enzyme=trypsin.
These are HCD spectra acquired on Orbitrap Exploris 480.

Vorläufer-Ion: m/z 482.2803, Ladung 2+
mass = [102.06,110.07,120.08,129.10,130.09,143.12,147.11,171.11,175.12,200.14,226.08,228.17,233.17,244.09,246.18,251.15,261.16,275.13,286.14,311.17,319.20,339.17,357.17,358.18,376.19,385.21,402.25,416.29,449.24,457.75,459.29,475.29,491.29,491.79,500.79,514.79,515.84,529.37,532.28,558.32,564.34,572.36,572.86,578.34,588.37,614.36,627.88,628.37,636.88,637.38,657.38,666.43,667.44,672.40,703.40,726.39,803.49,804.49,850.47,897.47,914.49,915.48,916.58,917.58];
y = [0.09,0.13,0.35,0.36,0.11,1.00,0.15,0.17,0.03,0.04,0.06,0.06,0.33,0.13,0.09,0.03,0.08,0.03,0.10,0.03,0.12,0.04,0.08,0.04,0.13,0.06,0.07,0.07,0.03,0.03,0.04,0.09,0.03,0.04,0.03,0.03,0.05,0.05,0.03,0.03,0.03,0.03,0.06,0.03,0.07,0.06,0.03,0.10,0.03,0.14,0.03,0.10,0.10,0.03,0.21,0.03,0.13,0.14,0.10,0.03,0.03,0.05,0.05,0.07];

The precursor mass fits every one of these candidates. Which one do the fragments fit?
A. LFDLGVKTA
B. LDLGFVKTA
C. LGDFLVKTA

Selected: A, LFDLGVKTA. b and y ions with a match: 7 for A, 2 for B and 4 for C.

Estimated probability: 0.99
Annotation: 120.08 is imm. F | 233.17 is a2 | 261.16 is b2 | 286.14 is int DLG | 319.20 is y3 | 376.19 is b3 | 385.21 is int DLGV | 475.29 is y5 | 588.37 is y6 | 703.40 is y7 | 850.47 is y8